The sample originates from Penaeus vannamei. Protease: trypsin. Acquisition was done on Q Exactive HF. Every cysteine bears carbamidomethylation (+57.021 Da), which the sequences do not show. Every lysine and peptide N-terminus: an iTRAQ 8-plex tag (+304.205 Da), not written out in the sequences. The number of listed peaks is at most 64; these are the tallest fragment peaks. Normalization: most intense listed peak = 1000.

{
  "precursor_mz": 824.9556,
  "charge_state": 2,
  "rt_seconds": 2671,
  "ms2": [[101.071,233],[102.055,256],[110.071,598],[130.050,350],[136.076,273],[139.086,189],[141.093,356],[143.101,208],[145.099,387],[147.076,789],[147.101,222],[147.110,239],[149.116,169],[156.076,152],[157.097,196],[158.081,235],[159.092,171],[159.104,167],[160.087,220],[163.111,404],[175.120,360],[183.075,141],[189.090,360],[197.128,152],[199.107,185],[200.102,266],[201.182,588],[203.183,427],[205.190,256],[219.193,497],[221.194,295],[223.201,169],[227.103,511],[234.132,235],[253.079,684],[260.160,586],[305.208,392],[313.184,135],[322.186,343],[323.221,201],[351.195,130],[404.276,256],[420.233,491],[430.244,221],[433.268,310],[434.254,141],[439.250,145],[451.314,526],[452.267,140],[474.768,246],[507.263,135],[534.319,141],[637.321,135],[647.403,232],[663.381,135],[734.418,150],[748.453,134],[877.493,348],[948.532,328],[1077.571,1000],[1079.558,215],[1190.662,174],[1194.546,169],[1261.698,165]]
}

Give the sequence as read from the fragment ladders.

With m/z 824.9556 and charge 2+, the precursor has a neutral mass of 1647.897 Da.

b ions read from the N-terminal end; the starting point is a proton (1.007):
b1 433.268: +432.261 = Q with the terminal +304.21
b2 534.319: +101.051 = T
b3 647.403: +113.084 = L/I
b4 748.453: +101.050 = T
b5 877.493: +129.040 = E
b6 948.532: +71.039 = A
b7 1077.571: +129.039 = E
b8 1190.662: +113.091 = L/I
b9 1261.698: +71.036 = A
What remains between the final b ion and the whole peptide (MH+, less water)? 369.20 = a gap, not read here

The steps fix QTLTEAELA(369.20 Da), where a mass stands for residues that they leave open. L stands for leucine or isoleucine, which have the same mass.

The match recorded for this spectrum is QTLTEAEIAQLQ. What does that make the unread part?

369.20: QLQ, 369.201 by calculation
The whole peptide comes to 1647.899 Da, against 1647.897 measured.

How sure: very strong
What each peak is: 101.071 is imm(Q), 102.055 is imm(E), 130.050 is y1-17, 147.076 is y1, 260.160 is y2, 313.184 is IAQ internal, 433.268 is b1, 534.319 is b2, 647.403 is b3, 748.453 is b4, 877.493 is b5, 948.532 is b6, 1077.571 is b7, 1190.662 is b8, 1261.698 is b9